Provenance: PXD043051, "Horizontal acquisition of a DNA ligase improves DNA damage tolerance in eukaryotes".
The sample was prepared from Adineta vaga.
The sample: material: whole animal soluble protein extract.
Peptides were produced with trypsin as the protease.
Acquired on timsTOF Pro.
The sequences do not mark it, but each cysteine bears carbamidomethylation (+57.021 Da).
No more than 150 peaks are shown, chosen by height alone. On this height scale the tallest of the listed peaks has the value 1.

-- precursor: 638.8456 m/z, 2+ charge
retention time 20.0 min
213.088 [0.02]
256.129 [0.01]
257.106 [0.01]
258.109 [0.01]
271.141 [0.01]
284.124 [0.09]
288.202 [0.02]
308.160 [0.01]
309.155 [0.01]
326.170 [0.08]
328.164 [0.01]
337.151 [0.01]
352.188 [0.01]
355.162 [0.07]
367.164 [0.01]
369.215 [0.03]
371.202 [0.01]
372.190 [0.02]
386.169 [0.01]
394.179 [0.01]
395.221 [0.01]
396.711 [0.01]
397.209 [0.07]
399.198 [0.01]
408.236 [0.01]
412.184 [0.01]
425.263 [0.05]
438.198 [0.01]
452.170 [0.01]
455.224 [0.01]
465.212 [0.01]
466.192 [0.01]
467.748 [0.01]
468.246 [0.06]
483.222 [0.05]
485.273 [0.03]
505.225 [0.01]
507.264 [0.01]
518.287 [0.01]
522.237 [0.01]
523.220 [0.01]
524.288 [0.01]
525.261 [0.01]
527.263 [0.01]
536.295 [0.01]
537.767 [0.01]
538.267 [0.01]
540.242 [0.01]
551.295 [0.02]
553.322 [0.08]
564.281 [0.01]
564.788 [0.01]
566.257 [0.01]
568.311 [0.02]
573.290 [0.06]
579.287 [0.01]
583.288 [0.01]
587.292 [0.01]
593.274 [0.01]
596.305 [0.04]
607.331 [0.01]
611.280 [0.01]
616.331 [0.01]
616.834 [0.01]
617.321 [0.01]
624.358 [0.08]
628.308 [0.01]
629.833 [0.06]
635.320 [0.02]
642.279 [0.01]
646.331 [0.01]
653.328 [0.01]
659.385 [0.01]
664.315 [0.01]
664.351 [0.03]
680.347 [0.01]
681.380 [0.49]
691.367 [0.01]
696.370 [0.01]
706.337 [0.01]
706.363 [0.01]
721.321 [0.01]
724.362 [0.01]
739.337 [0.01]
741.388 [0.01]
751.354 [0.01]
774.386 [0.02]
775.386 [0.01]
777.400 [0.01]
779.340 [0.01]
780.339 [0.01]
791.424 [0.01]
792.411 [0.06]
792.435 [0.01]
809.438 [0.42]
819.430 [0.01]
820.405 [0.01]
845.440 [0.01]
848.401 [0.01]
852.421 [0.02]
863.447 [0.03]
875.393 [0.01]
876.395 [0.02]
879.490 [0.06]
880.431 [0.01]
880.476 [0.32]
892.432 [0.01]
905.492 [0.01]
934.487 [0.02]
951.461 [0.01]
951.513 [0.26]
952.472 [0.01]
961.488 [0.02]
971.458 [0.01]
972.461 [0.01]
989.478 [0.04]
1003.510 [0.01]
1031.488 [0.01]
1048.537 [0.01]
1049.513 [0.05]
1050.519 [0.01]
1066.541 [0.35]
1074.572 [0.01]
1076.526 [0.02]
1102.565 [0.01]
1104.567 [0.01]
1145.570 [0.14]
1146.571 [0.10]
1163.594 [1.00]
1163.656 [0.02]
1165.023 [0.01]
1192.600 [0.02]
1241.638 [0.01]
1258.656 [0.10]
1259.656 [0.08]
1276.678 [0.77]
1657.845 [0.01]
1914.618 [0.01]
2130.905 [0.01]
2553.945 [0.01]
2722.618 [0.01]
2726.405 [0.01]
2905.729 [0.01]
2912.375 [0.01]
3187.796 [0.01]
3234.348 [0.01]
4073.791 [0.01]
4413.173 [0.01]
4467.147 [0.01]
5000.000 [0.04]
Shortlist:
* LPDAAQGAQHIR (very strong)
PTMs: none
Calculated mass: 1275.6684 Da
Precursor mass error: +6.5 ppm
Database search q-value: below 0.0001
Observed mass: 1275.677 Da
Order not shown by the fragments: none
Annotation: 1163.594 = y11+, 1276.678 = prec+, 681.380 = y6+, 809.438 = y7+, 1066.541 = y10+, 880.476 = y8+, 951.513 = y9+, 284.124 = internal PDA, 624.358 = y5+, 326.170 = b3+, 553.322 = y4+, 355.162 = internal PDAA, 397.209 = b4+, 792.411 = y7-NH3+, 468.246 = b5+, 573.290 = y11-H2O++, 629.833 = prec-H2O++, 425.263 = y3+, 483.222 = internal PDAAQ, 1049.513 = y10-NH3+, 596.305 = b6+, 989.478 = b10+, 863.447 = y8-NH3+, 664.351 = y6-NH3+, 369.215 = a4+, 213.088 = internal PD, 934.487 = y9-NH3+, 635.320 = b7-H2O+, 288.202 = y2+, 852.421 = b9+, 961.488 = a10+, 568.311 = a6+, 1102.565 = b11+, 396.711 = y7-NH3++, 724.362 = b8+, 536.295 = y4-NH3+, 408.236 = y3-NH3+, 653.328 = b7+, 607.331 = y5-NH3+, 540.242 = internal PDAAQG, 1050.519 = y10-NH3+ 13C, 308.160 = b3-H2O+, 386.169 = internal DAAQ, 696.370 = a8+, 525.261 = y10-NH3++, 328.164 = internal AAQG, 467.748 = y9-NH3++, 271.141 = internal AAQ, 1074.572 = a11+, 1048.537 = y10-H2O+, 258.109 = internal DAA